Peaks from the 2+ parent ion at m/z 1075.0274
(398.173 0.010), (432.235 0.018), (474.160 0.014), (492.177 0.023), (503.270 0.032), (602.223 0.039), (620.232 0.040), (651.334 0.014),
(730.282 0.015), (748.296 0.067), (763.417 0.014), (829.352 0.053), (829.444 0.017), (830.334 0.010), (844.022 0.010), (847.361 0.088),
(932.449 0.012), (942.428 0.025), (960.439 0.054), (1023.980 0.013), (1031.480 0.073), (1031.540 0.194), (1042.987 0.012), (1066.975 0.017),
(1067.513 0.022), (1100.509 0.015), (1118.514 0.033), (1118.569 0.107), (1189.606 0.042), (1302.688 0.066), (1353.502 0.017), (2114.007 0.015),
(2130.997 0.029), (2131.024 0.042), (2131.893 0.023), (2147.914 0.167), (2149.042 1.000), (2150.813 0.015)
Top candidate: TC[+57.0215]ETQGAVLASPGNLFAAWR
Probability correct: 99%
Chemical formula: C94H145N27O29S | Monoisotopic mass: 2148.0422 Da | Precursor mass error: -0.9 ppm | Share of listed intensity explained: 83% | Bond coverage: 10 of 19 | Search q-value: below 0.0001 | Neutral mass: 2148.040 Da
Peak labels:
- y3, 432.235
- y4, 503.270
- y6, 763.417
- y9, 1031.540
- y10, 1118.569
- y11, 1189.606
- y12, 1302.688
- y16++, 829.444
- b4, 492.177
- b5, 620.232
- b7, 748.296
- b8, 847.361
- b9, 960.439
- b10, 1031.480
- b11, 1118.514
- b4-H2O, 474.160
- b5-H2O, 602.223
- b7-H2O, 730.282
- b8-H2O, 829.352
- b8-NH3, 830.334
- b9-H2O, 942.428
- b11-H2O, 1100.509
- a9, 932.449
- precursor, 2149.042

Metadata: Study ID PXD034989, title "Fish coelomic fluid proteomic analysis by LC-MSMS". Cleavage enzyme: trypsin. Spectrometer: timsTOF Pro.